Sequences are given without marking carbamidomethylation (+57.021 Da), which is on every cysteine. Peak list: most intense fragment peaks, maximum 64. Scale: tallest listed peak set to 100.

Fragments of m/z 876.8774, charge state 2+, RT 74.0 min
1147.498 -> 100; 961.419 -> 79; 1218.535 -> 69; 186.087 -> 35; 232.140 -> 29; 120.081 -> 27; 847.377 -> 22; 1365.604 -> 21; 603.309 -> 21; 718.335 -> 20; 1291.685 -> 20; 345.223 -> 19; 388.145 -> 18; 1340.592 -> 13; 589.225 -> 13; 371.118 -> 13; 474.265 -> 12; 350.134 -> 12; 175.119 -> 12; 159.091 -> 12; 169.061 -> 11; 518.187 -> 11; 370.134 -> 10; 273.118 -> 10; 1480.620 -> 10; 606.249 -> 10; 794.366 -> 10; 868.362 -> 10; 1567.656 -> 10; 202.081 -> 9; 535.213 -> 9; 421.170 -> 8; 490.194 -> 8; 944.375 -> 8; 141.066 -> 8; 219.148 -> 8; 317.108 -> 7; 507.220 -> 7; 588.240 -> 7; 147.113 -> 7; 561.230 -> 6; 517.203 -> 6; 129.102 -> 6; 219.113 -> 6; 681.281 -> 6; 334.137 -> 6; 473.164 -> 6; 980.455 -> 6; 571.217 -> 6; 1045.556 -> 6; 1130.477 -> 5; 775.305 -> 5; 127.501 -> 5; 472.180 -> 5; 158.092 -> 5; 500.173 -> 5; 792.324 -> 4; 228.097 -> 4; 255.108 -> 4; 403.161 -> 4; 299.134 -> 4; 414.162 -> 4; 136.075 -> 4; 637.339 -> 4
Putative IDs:
1. ANSDFAWNEDEELGR | 0.98
PTMs: none | Error: +0.9 ppm | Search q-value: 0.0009 | Protein match: Lipoxygenase (AXG93_223s1240, A0A176W5H8) | Observed mass: 1751.740 Da | Termini: one end was not made by the enzyme | Residues whose order the peaks leave open: A1-N2
Peaks accounted for:
1147.498,y9
961.419,y8
1218.535,y10
186.087,b2
232.140,y2
120.081,imm F
847.377,y7
1365.604,y11
603.309,y5
718.335,y6
345.223,y3
388.145,b4
589.225,b6-NH3
371.118,b4-NH3
474.265,y4
350.134,int. SDF
175.119,y1
159.091,imm W
169.061,b2-NH3
518.187,b5-NH3
370.134,b4-H2O
273.118,b3
1480.620,y12
606.249,b6
868.362,prec-NH3++
1567.656,y13
202.081,int. NS
535.213,b5
421.170,int. SDFA
317.108,int. NSD
507.220,a5
588.240,b6-H2O
517.203,b5-H2O
219.113,int. FA
334.137,int. DFA
1130.477,y9-NH3
775.305,b7-NH3
158.092,a2
792.324,b7
255.108,b3-H2O

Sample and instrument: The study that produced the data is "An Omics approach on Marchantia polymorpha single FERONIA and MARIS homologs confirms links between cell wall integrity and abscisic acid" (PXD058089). The sample under study is from Marchantia polymorpha. Sample details: run type: fraction series; material: thallus with rhizoids; pooled conditions: Tak-1, Tak-2, Mpfer-1, Mpmri-1; extract: strong cation exchange fractionation; fraction: SCX fraction 5. Peptides were generated by digestion with trypsin. Instrument and fragmentation method: Q Exactive Plus, HCD.